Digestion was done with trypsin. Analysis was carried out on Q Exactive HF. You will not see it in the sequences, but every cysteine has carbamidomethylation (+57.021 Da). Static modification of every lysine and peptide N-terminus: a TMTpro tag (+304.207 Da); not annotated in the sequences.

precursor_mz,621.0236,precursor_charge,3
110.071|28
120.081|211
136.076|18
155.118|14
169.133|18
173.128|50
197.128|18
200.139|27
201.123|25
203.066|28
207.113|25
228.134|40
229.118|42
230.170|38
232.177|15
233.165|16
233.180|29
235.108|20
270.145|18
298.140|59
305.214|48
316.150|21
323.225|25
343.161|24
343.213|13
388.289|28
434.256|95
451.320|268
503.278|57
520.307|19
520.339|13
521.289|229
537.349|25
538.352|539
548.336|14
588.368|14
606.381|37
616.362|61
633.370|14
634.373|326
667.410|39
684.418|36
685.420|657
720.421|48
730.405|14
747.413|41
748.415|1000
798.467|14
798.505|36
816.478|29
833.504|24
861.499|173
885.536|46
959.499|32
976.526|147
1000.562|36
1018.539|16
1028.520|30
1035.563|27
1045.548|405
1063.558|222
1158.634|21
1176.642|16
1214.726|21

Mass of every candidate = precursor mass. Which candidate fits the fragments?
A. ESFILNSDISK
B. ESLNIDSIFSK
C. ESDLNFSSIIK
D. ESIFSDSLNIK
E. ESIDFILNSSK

Option B, ESLNIDSIFSK.

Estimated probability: 99%
Fragment matches:
mz,ion
120.081,immonium F
173.128,int(SL-CO)
200.139,int(LN-CO)
201.123,int(SL)
203.066,int(DS)
207.113,int(FS-CO)
228.134,int(LN)
229.118,int(ID)
235.108,int(FS)
298.140,int(IDS-H2O)
305.214,intact tag
316.150,int(IDS)
343.161,int(NID)
343.213,y3²⁺
434.256,b1
451.320,y1
503.278,b2-H2O
520.339,y2-H2O
521.289,b2
538.352,y2
606.381,a3
616.362,b3-H2O
634.373,b3
667.410,y3-H2O
685.420,y3
720.421,a4
730.405,b4-H2O
748.415,b4
798.505,y4
833.504,a5
861.499,b5
885.536,y5
959.499,b6-NH3
976.526,b6
1000.562,y6
1035.563,a7
1045.548,b7-H2O
1063.558,b7
1158.634,b8-H2O
1176.642,b8